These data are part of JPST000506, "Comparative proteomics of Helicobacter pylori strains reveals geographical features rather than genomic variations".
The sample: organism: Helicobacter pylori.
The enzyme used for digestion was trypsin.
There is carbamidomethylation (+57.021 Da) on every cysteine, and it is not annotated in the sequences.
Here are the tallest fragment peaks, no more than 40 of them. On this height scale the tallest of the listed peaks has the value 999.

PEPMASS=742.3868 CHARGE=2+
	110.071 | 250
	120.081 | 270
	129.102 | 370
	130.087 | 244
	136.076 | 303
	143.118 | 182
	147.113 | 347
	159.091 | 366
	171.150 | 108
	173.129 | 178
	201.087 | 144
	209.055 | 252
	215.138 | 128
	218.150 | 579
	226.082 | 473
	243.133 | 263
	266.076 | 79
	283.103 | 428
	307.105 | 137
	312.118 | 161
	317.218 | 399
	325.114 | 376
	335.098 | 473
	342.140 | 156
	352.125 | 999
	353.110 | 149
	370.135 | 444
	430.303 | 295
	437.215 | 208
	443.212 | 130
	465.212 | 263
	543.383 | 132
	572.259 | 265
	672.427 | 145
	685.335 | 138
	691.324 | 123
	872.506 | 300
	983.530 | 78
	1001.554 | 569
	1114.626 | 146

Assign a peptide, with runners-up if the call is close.
1. [-17.0265]-QNGSIEEAEIIVAK (confidence 99%)

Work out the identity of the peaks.
129.102	y1-H2O
130.087	y1-NH3
147.113	y1
201.087	internal EA
209.055	b2-NH3
215.138	internal IE-CO
218.150	y2
226.082	b2
243.133	internal IE
266.076	b3-NH3
283.103	b3
317.218	y3
342.140	a4
352.125	b4-H2O
353.110	b4-NH3
370.135	b4
430.303	y4
443.212	internal IEEA
465.212	b5-H2O
543.383	y5
672.427	y6
872.506	y8
1001.554	y9
1114.626	y10

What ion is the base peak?
m/z 352.125 is identified as b4-H2O, representing the first 4 residues (QNGS), charge 1+ after loss of water.